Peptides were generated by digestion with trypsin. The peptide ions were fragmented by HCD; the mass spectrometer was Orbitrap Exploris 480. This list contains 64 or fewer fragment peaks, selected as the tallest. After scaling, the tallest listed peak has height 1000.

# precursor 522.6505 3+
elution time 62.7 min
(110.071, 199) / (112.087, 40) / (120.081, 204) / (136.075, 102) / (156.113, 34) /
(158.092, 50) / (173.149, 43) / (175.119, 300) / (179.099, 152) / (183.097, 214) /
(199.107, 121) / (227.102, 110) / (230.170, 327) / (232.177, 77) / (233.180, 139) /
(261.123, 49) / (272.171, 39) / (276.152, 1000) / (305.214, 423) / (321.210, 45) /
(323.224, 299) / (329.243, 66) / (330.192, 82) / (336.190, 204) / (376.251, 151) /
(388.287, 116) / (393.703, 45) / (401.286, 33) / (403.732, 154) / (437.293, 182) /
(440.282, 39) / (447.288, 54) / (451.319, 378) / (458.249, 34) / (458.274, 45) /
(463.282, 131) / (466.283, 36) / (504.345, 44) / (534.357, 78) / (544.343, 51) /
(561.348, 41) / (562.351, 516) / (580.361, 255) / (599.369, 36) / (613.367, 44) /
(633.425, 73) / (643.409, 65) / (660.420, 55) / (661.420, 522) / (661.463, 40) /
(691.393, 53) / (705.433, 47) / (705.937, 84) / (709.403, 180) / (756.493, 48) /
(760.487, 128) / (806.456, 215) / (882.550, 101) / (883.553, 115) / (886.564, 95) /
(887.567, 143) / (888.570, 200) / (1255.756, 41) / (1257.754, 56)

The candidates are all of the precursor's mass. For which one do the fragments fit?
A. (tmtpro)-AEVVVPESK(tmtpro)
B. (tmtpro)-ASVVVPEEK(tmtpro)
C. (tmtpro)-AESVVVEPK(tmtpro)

Option B, (tmtpro)-ASVVVPEEK(tmtpro).

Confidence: almost certain
Fragment annotation:
305.214: intact tag
376.251: b1
403.732: y4++
451.319: y1
463.282: b2
534.357: a3
544.343: b3-H2O
562.351: b3
580.361: y2
633.425: a4
643.409: b4-H2O
661.420: b4
691.393: y3-H2O
709.403: y3
760.487: b5
806.456: y4